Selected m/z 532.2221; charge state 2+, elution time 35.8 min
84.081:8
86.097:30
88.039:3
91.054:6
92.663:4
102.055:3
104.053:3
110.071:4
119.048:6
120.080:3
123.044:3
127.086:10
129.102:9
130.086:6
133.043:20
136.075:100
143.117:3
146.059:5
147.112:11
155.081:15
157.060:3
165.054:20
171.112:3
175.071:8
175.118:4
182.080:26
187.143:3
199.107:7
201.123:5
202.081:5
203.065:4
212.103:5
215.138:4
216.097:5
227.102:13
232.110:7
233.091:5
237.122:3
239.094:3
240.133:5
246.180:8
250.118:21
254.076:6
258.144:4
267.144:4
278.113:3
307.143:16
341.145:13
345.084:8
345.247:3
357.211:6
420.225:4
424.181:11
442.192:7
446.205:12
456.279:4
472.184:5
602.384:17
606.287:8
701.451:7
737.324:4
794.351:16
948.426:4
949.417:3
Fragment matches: none
Peptide matches: unassigned

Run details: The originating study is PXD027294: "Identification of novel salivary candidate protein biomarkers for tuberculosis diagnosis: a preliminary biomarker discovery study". The sample was sourced from Homo sapiens. Conditions of this sample: material: saliva. The digest was prepared with trypsin. Note that the data were acquired on Q Exactive with HCD fragmentation.